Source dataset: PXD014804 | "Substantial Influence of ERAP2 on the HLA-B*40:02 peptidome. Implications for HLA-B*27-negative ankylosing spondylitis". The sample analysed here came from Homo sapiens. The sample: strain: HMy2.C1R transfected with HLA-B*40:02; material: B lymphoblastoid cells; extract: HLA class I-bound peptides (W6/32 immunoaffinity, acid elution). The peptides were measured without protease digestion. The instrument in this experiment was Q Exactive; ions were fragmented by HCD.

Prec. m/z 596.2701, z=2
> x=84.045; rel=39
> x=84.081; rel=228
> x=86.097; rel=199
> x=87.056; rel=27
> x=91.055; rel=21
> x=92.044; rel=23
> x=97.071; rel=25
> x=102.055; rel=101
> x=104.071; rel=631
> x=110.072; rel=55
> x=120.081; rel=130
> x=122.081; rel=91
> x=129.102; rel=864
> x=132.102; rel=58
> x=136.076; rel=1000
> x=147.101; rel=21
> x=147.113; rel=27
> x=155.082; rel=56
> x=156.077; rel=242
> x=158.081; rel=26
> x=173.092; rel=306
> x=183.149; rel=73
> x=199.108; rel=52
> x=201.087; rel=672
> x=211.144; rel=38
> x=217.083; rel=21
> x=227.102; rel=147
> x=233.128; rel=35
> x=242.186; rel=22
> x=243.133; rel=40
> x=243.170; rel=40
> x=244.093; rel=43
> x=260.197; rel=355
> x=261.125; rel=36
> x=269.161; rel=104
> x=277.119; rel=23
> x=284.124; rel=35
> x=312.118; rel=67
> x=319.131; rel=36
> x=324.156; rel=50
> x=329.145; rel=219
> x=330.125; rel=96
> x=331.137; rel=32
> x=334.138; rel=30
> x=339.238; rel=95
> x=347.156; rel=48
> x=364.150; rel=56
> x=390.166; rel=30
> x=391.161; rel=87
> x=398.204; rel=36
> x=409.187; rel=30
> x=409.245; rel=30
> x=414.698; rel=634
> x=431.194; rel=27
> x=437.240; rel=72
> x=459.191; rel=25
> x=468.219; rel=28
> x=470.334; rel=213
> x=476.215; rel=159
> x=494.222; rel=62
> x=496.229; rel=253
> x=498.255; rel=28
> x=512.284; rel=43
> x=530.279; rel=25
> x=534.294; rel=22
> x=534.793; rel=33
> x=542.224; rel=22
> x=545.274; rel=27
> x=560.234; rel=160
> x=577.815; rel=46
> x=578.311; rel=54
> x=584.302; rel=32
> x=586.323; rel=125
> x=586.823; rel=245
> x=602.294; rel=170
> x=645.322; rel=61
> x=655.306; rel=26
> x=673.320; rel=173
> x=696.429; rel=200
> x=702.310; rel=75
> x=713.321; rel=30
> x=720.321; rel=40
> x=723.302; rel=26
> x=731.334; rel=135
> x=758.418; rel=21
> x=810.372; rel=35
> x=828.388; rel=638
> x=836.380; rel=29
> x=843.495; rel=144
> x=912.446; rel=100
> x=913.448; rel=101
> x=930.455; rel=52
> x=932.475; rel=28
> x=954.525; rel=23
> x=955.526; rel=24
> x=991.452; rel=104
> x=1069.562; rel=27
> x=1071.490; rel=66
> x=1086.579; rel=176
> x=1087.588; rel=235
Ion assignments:
- y1 +H, 156.08
- y2 +I, 269.16
- y3 +E, 398.20
- y4 +F, 545.27
- y5 +G, 602.29
- y6 +E, 731.33
- y7 +P, 828.39
- y7²⁺, 414.70
- y8 +Y, 991.45
- y8²⁺, 496.23
- b2 +AE, 201.09
- b3 +Y, 364.15
- y6-H2O, 713.32
- y7-H2O, 810.37
- a2, 173.09
- int(PE-CO), 199.11
- int(PE), 227.10
- int(YP-CO), 233.13
- int(EI), 243.13
- int(YP), 261.13
- int(FE), 277.12
- int(PEG), 284.12
- int(EGF), 334.14
- int(EYP), 390.17
- int(PEGF), 431.19
- int(PEGFE), 560.23
- int(PEGFEI), 673.32
- imm. E-H2O, 84.05
- imm. L/I, 86.10
- imm. E, 102.06
- imm. H, 110.07
- imm. F, 120.08
- imm. Y, 136.08
Best match: AEYPEGFEIH, 0.99
Modifications: none
Molecular formula: C55H74N12O18
Theoretical neutral mass: 1190.5244 Da
Explained intensity: 48%
Cleavages seen: 8 of 9
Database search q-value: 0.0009
Protein match: Long-chain-fatty-acid--CoA ligase 4 (ACSL4, O60488)
Taxon: Homo sapiens
Order not fixed by the main ion series: A1-E2